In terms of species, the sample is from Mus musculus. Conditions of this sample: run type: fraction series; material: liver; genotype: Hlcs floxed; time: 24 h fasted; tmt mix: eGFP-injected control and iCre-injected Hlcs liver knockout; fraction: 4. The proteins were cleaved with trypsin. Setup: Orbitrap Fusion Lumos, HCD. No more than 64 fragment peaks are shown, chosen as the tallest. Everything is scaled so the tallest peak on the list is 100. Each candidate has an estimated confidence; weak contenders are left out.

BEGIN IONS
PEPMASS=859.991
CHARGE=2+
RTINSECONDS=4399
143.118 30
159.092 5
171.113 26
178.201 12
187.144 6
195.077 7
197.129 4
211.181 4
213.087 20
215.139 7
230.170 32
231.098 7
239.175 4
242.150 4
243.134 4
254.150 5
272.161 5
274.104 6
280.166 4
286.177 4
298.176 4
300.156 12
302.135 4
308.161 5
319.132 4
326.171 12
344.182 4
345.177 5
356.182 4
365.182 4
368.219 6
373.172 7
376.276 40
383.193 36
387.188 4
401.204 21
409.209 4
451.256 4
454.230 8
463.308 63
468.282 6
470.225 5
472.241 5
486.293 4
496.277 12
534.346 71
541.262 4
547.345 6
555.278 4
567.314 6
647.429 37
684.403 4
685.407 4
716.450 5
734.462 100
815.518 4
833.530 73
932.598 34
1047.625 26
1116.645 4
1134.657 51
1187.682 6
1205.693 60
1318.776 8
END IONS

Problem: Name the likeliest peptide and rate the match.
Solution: {"GLETIASDVVSLASK(tmt)": "confident"}

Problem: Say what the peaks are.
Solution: 143.118 = a2, 171.113 = b2, 187.144 = internal TI-CO, 197.129 = internal TI-H2O, 213.087 = internal ET-H2O, 215.139 = internal TI, 230.170 = whole tag, 231.098 = internal ET, 243.134 = internal LE, 272.161 = a3, 274.104 = internal ASD, 286.177 = internal TIA, 300.156 = b3, 302.135 = internal SDV, 326.171 = internal LET-H2O, 344.182 = internal LET, 373.172 = internal ASDV, 376.276 = y1, 383.193 = b4-H2O, 387.188 = internal IASD, 401.204 = b4, 463.308 = y2, 496.277 = b5-H2O, 534.346 = y3, 567.314 = b6-H2O, 647.429 = y4, 716.450 = y5-H2O, 734.462 = y5, 815.518 = y6-H2O, 833.530 = y6, 932.598 = y7, 1047.625 = y8, 1116.645 = y9-H2O, 1134.657 = y9, 1187.682 = y10-H2O, 1205.693 = y10, 1318.776 = y11